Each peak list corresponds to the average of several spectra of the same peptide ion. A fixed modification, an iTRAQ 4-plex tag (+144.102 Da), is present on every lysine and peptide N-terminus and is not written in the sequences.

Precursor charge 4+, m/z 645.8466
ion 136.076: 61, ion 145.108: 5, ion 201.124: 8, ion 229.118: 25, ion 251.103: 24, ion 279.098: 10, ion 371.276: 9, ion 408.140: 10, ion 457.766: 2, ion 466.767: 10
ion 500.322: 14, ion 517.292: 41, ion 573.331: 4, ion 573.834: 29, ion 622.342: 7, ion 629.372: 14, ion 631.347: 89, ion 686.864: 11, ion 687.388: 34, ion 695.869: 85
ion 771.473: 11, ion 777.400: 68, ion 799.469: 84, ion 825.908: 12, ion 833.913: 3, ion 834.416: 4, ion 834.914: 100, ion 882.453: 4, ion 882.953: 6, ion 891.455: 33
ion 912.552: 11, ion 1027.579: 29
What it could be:
  LIEEGILDYEDLTENELRK (prob. 99%)
Modifications: only the fixed ones
Calculated monoisotopic mass: 2579.3574 Da
Share of listed intensity explained: 93%
Stretches of unproven order: L1-I2, E4-I6, E14-K19
Interpreted peaks: 136.076 is imm. Y | 145.108 is intact tag | 201.124 is int LD-CO | 229.118 is int LD | 251.103 is int DY-CO | 279.098 is int DY | 371.276 is b2 | 408.140 is int DYE | 457.766 is y6-H2O++ | 466.767 is y6++ | 500.322 is b3 | 517.292 is y7++ | 573.834 is y8++ | 622.342 is y9-H2O++ | 631.347 is y9++ | 686.864 is y10-H2O++ | 695.869 is y10++ | 771.473 is a6 | 777.400 is y11++ | 799.469 is b6 | 825.908 is y12-H2O++ | 834.914 is y12++ | 882.453 is y13-H2O++ | 882.953 is y13-H2O++ isotope | 891.455 is y13++ | 912.552 is b7 | 1027.579 is b8

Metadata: Sample origin: Plasmodium falciparum. Peptide fragmentation: HCD.